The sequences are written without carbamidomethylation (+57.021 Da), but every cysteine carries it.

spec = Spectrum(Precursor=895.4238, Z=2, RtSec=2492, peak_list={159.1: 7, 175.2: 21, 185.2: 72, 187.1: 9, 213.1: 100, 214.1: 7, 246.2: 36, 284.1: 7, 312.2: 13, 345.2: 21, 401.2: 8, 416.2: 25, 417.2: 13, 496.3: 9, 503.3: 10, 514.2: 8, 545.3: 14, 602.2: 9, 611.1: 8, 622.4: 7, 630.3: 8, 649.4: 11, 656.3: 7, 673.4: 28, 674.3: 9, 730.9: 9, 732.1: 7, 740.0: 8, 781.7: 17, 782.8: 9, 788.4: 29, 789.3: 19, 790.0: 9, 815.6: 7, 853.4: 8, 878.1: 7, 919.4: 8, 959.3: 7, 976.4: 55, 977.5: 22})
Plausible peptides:
  IVVSDDGQGMDEQAVAR	firm, 99%
Chemical formula: C72H120N22O29S
Mass error: +1.0 ppm
Share of listed intensity explained: 76%
Bonds covered: 11 of 16
From protein: histidine kinase (N4G62_06180, A0ABU5LNV8)
Assigned peaks: 213.1 [b2], 185.2 [a2], 976.4 [y9], 246.2 [y2], 788.4 [y7], 673.4 [y6], 416.2 [y4], 977.5 [y9 iso1], 175.2 [y1], 345.2 [y3], 789.3 [y7 iso1], 312.2 [b3], 730.9 [y14-H2O^2], 496.3 [b5-H2O], 674.3 [y6 iso1], 740.0 [y14^2], 514.2 [b5], 853.4 [b9-H2O], 919.4 [y8], 656.3 [y6-NH3], 959.3 [y9-NH3], 284.1 [a3]

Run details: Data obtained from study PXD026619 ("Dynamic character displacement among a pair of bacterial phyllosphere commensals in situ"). Species in the dataset: Rhizobium sp. Leaf68 and Sphingomonas sp. Leaf257. The proteins were cleaved with trypsin. Acquisition: HCD on Orbitrap Fusion. The fragment scans are low resolution (about ±0.5 m/z).